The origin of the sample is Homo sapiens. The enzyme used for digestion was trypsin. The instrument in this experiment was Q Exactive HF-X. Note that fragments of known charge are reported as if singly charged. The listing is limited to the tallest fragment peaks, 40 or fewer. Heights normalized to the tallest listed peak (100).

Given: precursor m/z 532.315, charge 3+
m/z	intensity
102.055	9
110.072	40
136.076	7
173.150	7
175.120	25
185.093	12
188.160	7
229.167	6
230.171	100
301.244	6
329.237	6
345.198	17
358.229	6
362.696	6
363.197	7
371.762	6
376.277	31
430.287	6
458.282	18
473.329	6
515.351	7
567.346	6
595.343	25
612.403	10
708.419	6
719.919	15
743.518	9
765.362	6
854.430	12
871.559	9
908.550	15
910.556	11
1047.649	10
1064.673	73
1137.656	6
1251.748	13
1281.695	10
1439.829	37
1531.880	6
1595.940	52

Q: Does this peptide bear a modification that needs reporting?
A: Yes, the peptide carries a TMT 6/10/11-plex tag on the N-terminus and a TMT 6/10/11-plex tag on K8.

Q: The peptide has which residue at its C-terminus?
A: The residue is arginine (R).

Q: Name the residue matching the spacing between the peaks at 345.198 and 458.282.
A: A gap of 113.084 fits leucine or isoleucine (L/I), residue mass 113.084.

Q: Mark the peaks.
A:
175.12: y1 +R
371.76: y4++ +LPK(+229.16)
871.56: y5 +E
1137.66: y7 +HE
345.20: b1 +(+229.16)-D
458.28: b2 +I
595.34: b3 +H
362.70: b4++ +E
515.35: y2-NH3
612.40: y3-NH3
430.29: a2
567.35: a3
102.06: imm. E
110.07: imm. H
230.17: whole tag

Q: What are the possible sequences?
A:
* (+229.16)-DIHEELPK(+229.16)R (99%)

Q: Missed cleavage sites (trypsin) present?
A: 1 skipped, after K8.

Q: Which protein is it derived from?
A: Guanine nucleotide-binding protein-like 3 (GNL3, Q9BVP2), residues 468 to 476.

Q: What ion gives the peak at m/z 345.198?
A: Ion b1 is the peak at m/z 345.198: the first residue (D), charge 1+.